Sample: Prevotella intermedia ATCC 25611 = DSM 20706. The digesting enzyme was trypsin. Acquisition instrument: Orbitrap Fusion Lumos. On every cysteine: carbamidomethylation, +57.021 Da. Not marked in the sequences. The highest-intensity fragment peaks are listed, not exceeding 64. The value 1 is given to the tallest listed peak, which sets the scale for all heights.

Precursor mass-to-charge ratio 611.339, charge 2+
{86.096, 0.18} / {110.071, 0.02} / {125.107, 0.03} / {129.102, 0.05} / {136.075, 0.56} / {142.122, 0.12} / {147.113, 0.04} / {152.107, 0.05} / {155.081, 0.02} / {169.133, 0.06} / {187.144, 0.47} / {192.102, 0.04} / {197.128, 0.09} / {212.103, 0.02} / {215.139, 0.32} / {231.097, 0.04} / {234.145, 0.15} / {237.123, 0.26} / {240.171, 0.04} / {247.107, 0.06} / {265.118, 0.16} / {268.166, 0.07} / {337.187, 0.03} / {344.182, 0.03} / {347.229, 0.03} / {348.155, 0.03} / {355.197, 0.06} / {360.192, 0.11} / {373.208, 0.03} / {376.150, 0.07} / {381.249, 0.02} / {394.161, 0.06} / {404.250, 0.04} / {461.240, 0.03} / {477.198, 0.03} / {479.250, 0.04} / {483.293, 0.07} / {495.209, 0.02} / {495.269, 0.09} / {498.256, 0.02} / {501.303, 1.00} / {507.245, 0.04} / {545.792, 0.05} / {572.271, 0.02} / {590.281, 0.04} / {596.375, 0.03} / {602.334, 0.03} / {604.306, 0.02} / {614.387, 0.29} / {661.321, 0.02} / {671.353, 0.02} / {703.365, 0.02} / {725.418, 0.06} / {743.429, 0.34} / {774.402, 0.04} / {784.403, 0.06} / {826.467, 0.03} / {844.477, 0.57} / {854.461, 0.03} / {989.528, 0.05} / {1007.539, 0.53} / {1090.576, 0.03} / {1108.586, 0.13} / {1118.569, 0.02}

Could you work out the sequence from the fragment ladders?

The 2+ precursor at m/z 611.339 corresponds to a neutral mass of 1220.663 Da.

y fragments, read from the C-terminus, starting with one water and one proton (19.018):
y1 147.113: +128.095 = K
y2 234.145: +87.032 = S
y3 347.229: +113.084 = L/I
y4 404.250: +57.021 = G
y5 501.303: +97.053 = P
y6 614.387: +113.084 = L/I
y7 743.429: +129.042 = E
y8 844.477: +101.048 = T
y9 1007.539: +163.062 = Y
y10 1108.586: +101.047 = T
Subtract the last y ion from the whole peptide (MH+): 113.08 = L/I

b ladder (N-terminus first), start = proton (1.007):
b2 215.139: +214.132 = perhaps L/I + T (order unknown)
b4 479.250: +264.111 = perhaps T + Y (order unknown)

Match = LTYTELPGISK, mass (calc.) = 1220.665 Da. Telling L from I takes more than these masses.

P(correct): 0.99
Fragment assignments: 86.096 is imm. L/I, 129.102 is y1-18, 136.075 is imm. Y, 147.113 is y1, 155.081 is int(PG), 187.144 is a2, 197.128 is b2-18, 215.139 is b2, 231.097 is int(TE), 234.145 is y2, 237.123 is int(TY-28), 247.107 is int(TY-18), 265.118 is int(TY), 268.166 is int(LPG), 344.182 is int(TEL), 347.229 is y3, 355.197 is int(PGIS), 360.192 is b3-18, 376.150 is int(YTE-18), 381.249 is int(LPGI), 394.161 is int(YTE), 404.250 is y4, 461.240 is b4-18, 479.250 is b4, 483.293 is y5-18, 495.209 is int(TYTE), 495.269 is y9-18(2+), 501.303 is y5, 507.245 is int(YTEL), 545.792 is y10-18(2+), 590.281 is b5-18, 596.375 is y6-18, 602.334 is precursor-18(2+), 614.387 is y6, 703.365 is b6-18, 725.418 is y7-18, 743.429 is y7, 826.467 is y8-18, 844.477 is y8, 989.528 is y9-18, 1007.539 is y9, 1090.576 is y10-18, 1108.586 is y10